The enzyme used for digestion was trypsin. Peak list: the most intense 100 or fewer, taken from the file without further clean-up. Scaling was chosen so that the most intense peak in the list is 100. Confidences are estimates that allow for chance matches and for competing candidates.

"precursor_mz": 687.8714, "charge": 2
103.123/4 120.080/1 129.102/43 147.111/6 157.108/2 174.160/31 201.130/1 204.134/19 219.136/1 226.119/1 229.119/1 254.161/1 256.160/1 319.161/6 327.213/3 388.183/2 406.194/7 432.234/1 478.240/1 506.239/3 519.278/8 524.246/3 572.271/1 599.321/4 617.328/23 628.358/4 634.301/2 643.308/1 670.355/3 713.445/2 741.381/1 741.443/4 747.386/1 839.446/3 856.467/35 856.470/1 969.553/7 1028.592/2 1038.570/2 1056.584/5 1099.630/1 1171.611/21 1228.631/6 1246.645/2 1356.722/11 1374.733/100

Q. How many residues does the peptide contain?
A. Length: 12 residues.

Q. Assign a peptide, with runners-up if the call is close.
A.
1) RPQFVIDISDGK (0.99)

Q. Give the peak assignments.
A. [(120.080, "imm F"), (129.102, "y1-H2O"), (147.111, "y1"), (204.134, "y2"), (254.161, "b2"), (319.161, "y3"), (388.183, "y4-H2O"), (406.194, "y4"), (519.278, "y5"), (628.358, "b5"), (634.301, "y6"), (713.445, "a6"), (741.443, "b6"), (747.386, "y7"), (839.446, "b7-NH3"), (856.467, "b7"), (969.553, "b8"), (1028.592, "a9"), (1038.570, "b9-H2O"), (1056.584, "b9"), (1171.611, "b10"), (1228.631, "b11"), (1374.733, "p")]

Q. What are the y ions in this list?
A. y1, y2, y3, y4, y5, y6 and y7.

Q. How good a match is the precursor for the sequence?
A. Calculated m/z 687.8724 implies an error of -1.5 ppm.